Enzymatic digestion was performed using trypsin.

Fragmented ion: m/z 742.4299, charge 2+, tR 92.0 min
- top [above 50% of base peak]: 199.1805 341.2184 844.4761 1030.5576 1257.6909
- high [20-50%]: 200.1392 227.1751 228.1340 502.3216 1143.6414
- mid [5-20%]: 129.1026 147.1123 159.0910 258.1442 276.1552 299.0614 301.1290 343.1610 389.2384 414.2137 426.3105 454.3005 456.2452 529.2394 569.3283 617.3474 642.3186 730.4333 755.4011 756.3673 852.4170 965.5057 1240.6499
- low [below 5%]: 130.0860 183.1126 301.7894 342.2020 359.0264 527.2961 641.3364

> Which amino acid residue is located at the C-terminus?
Lysine, symbol K.

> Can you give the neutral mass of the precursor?
The neutral mass is 1482.845 Da, from (m/z − 1.00728) × 2.

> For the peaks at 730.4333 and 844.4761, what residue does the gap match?
Taking the difference yields 114.0428, in agreement with asparagine (N), residue mass 114.0429.

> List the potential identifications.
LINLWNLDLIEK
Confidence: confident

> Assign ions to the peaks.
129.1026 = y1-H2O, 130.0860 = y1-NH3, 147.1123 = y1, 159.0910 = imm(W), 199.1805 = a2, 200.1392 = int(IN-CO), 227.1751 = b2, 228.1340 = int(IN), 258.1442 = y2-H2O, 276.1552 = y2, 301.1290 = int(WN), 341.2184 = b3, 342.2020 = int(LDL), 343.1610 = int(NLD), 389.2384 = y3, 414.2137 = int(NLW), 454.3005 = b4, 456.2452 = int(NLDL), 502.3216 = y4, 527.2961 = int(INLW), 529.2394 = int(WNLD), 617.3474 = y5, 730.4333 = y6, 844.4761 = y7, 965.5057 = b8-NH3, 1030.5576 = y8, 1143.6414 = y9, 1240.6499 = y10-NH3, 1257.6909 = y10

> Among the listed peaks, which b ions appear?
b2, b3 and b4.

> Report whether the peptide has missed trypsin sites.
No, none.

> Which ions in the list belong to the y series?
y1, y2, y3, y4, y5, y6, y7, y8, y9 and y10.